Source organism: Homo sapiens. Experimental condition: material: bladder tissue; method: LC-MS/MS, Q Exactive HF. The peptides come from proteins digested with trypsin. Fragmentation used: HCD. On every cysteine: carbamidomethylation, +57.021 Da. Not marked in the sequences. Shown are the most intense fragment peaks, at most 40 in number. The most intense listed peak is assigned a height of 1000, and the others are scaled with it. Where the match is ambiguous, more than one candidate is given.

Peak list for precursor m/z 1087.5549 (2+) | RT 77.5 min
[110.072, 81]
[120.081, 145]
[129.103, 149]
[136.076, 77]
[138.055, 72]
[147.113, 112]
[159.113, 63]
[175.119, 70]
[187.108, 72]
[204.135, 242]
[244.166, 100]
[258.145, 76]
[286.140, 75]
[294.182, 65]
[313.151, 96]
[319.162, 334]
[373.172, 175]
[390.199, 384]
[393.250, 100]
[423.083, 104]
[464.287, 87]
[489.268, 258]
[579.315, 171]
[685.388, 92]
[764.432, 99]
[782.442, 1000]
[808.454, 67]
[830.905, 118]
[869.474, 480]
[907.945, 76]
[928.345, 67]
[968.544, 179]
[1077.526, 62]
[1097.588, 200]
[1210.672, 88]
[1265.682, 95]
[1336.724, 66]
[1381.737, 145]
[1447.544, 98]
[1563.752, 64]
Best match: SVSGLDSFGNLEVSPPVVAN(deam)GK - 0.99
Formula: C95H152N24O34
Calculated monoisotopic mass: 2173.0903 Da
Precursor mass error: +2.3 ppm
Share of listed intensity explained: 79%
Bond coverage: 13 of 21
Protein's organism: Homo sapiens
Precursor neutral mass: 2173.095 Da
Peak labels: 782.442: y8 | 869.474: y9 | 390.199: y4 | 319.162: y3 | 489.268: y5 | 204.135: y2 | 1097.588: y11 | 968.544: y10 | 373.172: y4-NH3 | 579.315: int. PPVVAN(deam) | 129.103: y1-H2O | 1381.737: y14 | 120.081: imm(F) | 147.113: y1 | 393.250: int. PPVV | 313.151: b4-H2O | 685.388: y7 | 1210.672: y12 | 464.287: int. PPVVA | 258.145: int. SGL | 286.140: int. GLD | 187.108: b2 | 294.182: int. PPV | 159.113: a2 | 1077.526: b11